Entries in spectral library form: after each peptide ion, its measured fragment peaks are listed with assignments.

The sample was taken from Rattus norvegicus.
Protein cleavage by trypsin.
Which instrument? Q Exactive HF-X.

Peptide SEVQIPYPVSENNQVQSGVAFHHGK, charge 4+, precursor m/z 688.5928
204.13 → 18
214.15 → 21
217.08 → 100 (b2)
228.13 → 75
233.13 → 64
260.20 → 28
261.12 → 26
298.14 → 21 (b3-18)
316.15 → 64 (b3)
341.19 → 48 (y3)
411.23 → 21
426.20 → 17 (b4-18)
429.23 → 48
444.21 → 73 (b4)
457.24 → 18
460.31 → 42
478.25 → 37 (y4)
539.28 → 22 (b5-18)
541.26 → 23
557.29 → 79 (b5)
625.33 → 24 (y5)
654.35 → 35 (b6)
696.36 → 48 (y6)
761.88 → 18 (y14^2+)
769.34 → 20
817.41 → 44 (b7)
818.40 → 27
852.44 → 36 (y8)
861.41 → 23 (y16-17^2+)
869.92 → 47 (y16^2+)
894.52 → 35
919.95 → 20
939.48 → 68 (y9)
959.46 → 27 (y18-17^2+)
967.98 → 53 (y18^2+)
968.97 → 29
1049.52 → 20 (y19^2+)
1050.51 → 50 (y10-17)
1067.54 → 34 (y10)
1166.61 → 26 (y11)
Estimated confidence: confident

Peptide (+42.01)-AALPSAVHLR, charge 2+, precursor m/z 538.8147
201.12 → 2
213.05 → 2
230.08 → 7
238.12 → 2 (internal PSA-18)
251.15 → 1 (internal HL)
256.13 → 2 (internal PSA)
270.18 → 6 (a3)
288.20 → 4 (y2)
298.14 → 2
298.18 → 4 (b3)
299.06 → 4
301.06 → 5
302.17 → 2
327.20 → 1
341.70 → 2 (y6^2+)
355.20 → 2 (internal PSAV)
390.23 → 26 (y7^2+)
408.23 → 4 (y3-17)
417.03 → 2
419.24 → 2
425.26 → 5 (y3)
464.26 → 1
492.26 → 4
524.33 → 4 (y4)
525.34 → 1
534.27 → 2
577.34 → 1
595.37 → 9 (y5)
605.34 → 5 (internal PSAVHL)
663.31 → 4
682.40 → 16 (y6)
692.38 → 1
719.41 → 1
734.35 → 5
761.44 → 3 (y7-18)
762.43 → 6 (y7-17)
763.42 → 2
779.45 → 100 (y7)
847.43 → 2
892.53 → 2 (y8)
Estimated confidence: confident

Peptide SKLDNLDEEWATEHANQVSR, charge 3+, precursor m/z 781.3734
214.36 → 16
214.38 → 15
216.13 → 94 (b2)
230.08 → 15
240.13 → 13
245.08 → 13
262.15 → 18 (y2)
270.18 → 24
311.21 → 31 (b3-18)
329.22 → 38 (b3)
343.16 → 30 (internal LDN)
374.12 → 12 (internal DEE)
406.21 → 51 (y7^2+)
444.24 → 32 (b4)
489.28 → 19 (y4)
521.26 → 25 (y9^2+)
556.78 → 12 (y10^2+)
603.32 → 45 (y5)
649.81 → 22 (y11^2+)
650.32 → 17
674.36 → 90 (y6)
705.34 → 15 (y12-18^2+)
770.35 → 13 (y13-17^2+)
775.70 → 15 (parent-17^3+)
778.86 → 14 (y13^2+)
811.42 → 100 (y7)
836.37 → 35 (y14^2+)
892.91 → 18 (y15^2+)
940.46 → 47 (y8)
941.44 → 26 (y16-17^2+)
949.93 → 22 (y16^2+)
1007.45 → 36 (y17^2+)
1041.51 → 64 (y9)
1042.50 → 32
1044.48 → 26 (b9)
1055.48 → 13 (y18-17^2+)
1063.99 → 52 (y18^2+)
1112.55 → 71 (y10)
1230.56 → 12 (b10)
1298.61 → 39 (y11)
Estimated confidence: confident

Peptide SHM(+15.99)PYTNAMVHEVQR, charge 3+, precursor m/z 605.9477
207.09 → 6 (b2-18)
208.07 → 16
212.10 → 5
214.00 → 5
218.15 → 5
225.10 → 100 (b2)
226.10 → 8
233.13 → 18
261.12 → 9
290.12 → 9
303.18 → 6 (y2)
306.12 → 6
308.13 → 29
334.68 → 29 (y5^2+)
362.17 → 6 (internal PYT)
372.13 → 21 (b3)
384.21 → 6 (y6^2+)
402.24 → 15 (y3)
459.69 → 6 (b8^2+)
498.24 → 6
531.29 → 27 (y4)
542.34 → 9
547.25 → 7 (internal PYTNA)
564.78 → 8
592.79 → 8 (y10^2+)
593.30 → 5
596.78 → 8
668.35 → 58 (y5)
714.34 → 7 (y12-17^2+)
722.85 → 18 (y12^2+)
764.38 → 10
764.87 → 10
767.42 → 28 (y6)
898.46 → 20 (y7)
918.38 → 8 (b8)
969.49 → 16 (y8)
1083.54 → 11 (y9)
1084.52 → 6
1184.58 → 14 (y10)
1347.64 → 5 (y11)
Estimated confidence: confident

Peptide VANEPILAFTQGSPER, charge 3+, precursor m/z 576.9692
201.12 → 85
211.14 → 24
213.51 → 20
226.08 → 10
229.12 → 15
239.09 → 11
244.09 → 12
262.15 → 10
276.13 → 10
285.01 → 13
285.16 → 13 (b3)
299.06 → 11
324.23 → 13 (internal PIL)
335.18 → 9
355.07 → 43
384.19 → 18 (y3-17)
395.27 → 12 (internal PILA)
401.21 → 25 (y3)
414.20 → 16 (b4)
418.27 → 16
488.25 → 16 (y4)
545.27 → 100 (y5)
585.35 → 14
624.34 → 14 (b6)
648.35 → 36
656.30 → 21 (y6-17)
660.38 → 21
673.33 → 41 (y6)
737.42 → 9 (b7)
761.45 → 23
774.37 → 54 (y7)
775.39 → 14
776.41 → 21
808.46 → 15 (b8)
903.44 → 10 (y8-18)
921.44 → 25 (y8)
924.50 → 22
937.50 → 10 (b9-18)
992.49 → 14 (y9)
1105.58 → 10 (y10)
Estimated confidence: confident

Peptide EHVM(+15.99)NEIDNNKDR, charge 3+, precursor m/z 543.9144
221.10 → 44
249.10 → 91 (b2-18)
250.08 → 9
262.09 → 10
267.11 → 61 (b2)
290.15 → 21 (y2)
315.16 → 11 (y5-17^2+)
323.67 → 18 (y5^2+)
348.17 → 28 (b3-18)
366.18 → 24 (b3)
381.18 → 14 (y6^2+)
418.24 → 20 (y3)
437.72 → 14 (y7^2+)
479.57 → 11
495.20 → 12 (b4-18)
500.90 → 9 (y12^3+)
513.21 → 12 (b4)
516.58 → 12
532.29 → 20 (y4)
537.91 → 10 (parent-18^3+)
538.24 → 12 (parent-17^3+)
559.27 → 10 (y9^2+)
600.78 → 25
601.29 → 12
609.25 → 20 (b5-18)
627.25 → 22 (b5)
629.30 → 18 (y5-17)
632.79 → 11 (y10^2+)
646.33 → 57 (y5)
650.32 → 15 (y11-64^2+)
674.29 → 14
682.32 → 12 (y11^2+)
692.30 → 10 (b6-64)
738.29 → 24 (b6-18)
744.33 → 39 (y6-17)
756.30 → 20 (b6)
761.35 → 100 (y6)
874.44 → 30 (y7)
875.43 → 10
1117.53 → 11 (y9)
Estimated confidence: confident